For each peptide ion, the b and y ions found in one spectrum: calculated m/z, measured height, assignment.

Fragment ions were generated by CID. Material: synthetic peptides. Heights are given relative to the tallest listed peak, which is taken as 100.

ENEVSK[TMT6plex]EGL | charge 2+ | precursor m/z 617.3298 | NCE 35
189.123	9	y2
244.093	7	b2
318.166	19	y3
338.216	9	y4²⁺
373.135	24	b3
431.266	22	y6²⁺
472.204	22	b4
495.787	16	y7²⁺
523.272	61	b7²⁺
552.809	100	y8²⁺
559.236	19	b5
675.424	28	y4
762.456	82	y5
861.524	16	y6
916.494	13	b6
990.567	3	y7

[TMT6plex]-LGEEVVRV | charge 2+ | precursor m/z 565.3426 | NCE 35
274.187	6	y2
343.254	28	b1
373.256	18	y3
394.219	1	y7²⁺
400.276	10	b2
472.324	69	y4
506.803	95	b7²⁺
529.318	71	b3
601.367	48	y5
658.361	100	b4
730.409	10	y6
757.429	91	b5
787.431	66	y7
856.498	60	b6

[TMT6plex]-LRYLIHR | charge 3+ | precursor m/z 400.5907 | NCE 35
156.593	2	y2²⁺
175.119	27	y1
250.181	6	b2²⁺
312.178	5	y2
343.254	6	b1
351.208	6	y5²⁺
388.255	3	b4²⁺
425.262	6	y3
444.797	5	b5²⁺
499.355	20	b2
513.327	100	b6²⁺
538.346	3	y4
701.409	2	y5
888.587	5	b5

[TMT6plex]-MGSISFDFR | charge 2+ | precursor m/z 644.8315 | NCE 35
322.187	72	y2
361.211	2	b1
505.264	2	b3
618.348	6	b4
671.315	1	y5
705.380	3	b5
784.399	1	y6
852.449	2	b6
928.452	3	y8
967.476	100	b7
1114.544	2	b8

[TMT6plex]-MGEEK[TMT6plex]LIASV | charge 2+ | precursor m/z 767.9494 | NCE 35
361.211	4	b1
418.232	2	b2
517.291	11	b5²⁺
547.275	8	b3
573.833	56	b6²⁺
630.375	100	b7²⁺
665.894	88	b8²⁺
676.317	8	b4
709.410	46	b9²⁺
859.581	6	y6
988.624	7	y7
1033.575	1	b5
1146.659	2	b6
1174.688	8	y9
1259.743	1	b7

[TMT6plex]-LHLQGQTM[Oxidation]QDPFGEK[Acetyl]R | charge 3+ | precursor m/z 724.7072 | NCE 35
343.254	4	b1
345.224	10	y2
361.232	7	b4²⁺
388.208	6	y6²⁺
389.742	3	b5²⁺
445.722	1	y7²⁺
453.772	11	b6²⁺
474.267	3	y3
480.313	10	b2
504.295	8	b7²⁺
531.289	16	y4
577.813	12	b8²⁺
583.269	4	y9²⁺
593.397	14	b3
633.793	8	y10²⁺
641.842	20	b9²⁺
678.357	6	y5
697.822	13	y11²⁺
699.356	100	b10²⁺
747.882	2	b11²⁺
775.410	82	y6
778.477	5	b5
790.362	2	y13²⁺
821.416	11	b12²⁺
846.904	5	y14²⁺
849.927	4	b13²⁺
890.437	18	y7
906.536	15	b6
914.448	13	b14²⁺
915.434	7	y15²⁺
999.501	10	b15²⁺
1007.584	4	b7
1018.495	12	y8
1154.619	2	b8
1165.531	5	y9
1266.578	4	y10
1397.704	3	b10
1451.658	1	y12

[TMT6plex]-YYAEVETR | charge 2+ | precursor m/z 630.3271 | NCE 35
276.167	77	y2
393.234	14	b1
405.209	2	y3
504.278	36	y4
556.297	18	b2
704.357	9	y6
756.377	57	b4
855.445	26	b5
867.421	22	y7
984.488	100	b6
1085.535	7	b7

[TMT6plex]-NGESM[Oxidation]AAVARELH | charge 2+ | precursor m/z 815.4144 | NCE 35
269.161	2	y2
344.213	4	b1
398.203	3	y3
401.235	5	b2
433.746	1	y8²⁺
530.277	24	b3
554.305	5	y4
615.301	1	y11²⁺
617.309	16	b4
625.342	16	y5
643.812	1	y12²⁺
681.338	37	b11²⁺
724.410	20	y6
737.880	100	b12²⁺
764.345	3	b5
795.447	7	y7
835.382	3	b6
866.484	8	y8
906.419	17	b7
1005.487	14	b8
1013.520	2	y9
1076.524	6	b9
1100.552	17	y10
1229.594	2	y11
1286.616	5	y12
1361.668	3	b11
1474.752	19	b12

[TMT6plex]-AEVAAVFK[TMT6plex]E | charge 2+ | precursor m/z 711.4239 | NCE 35
301.207	26	b1
376.231	1	y4²⁺
430.250	85	b2
505.318	32	y2
529.318	42	b3
561.324	1	y8²⁺
600.355	46	b4
637.897	100	b8²⁺
652.387	98	y3
671.393	66	b5
751.455	48	y4
770.461	50	b6
822.492	45	y5
893.529	68	y6
917.529	18	b7
992.598	52	y7
1121.640	32	y8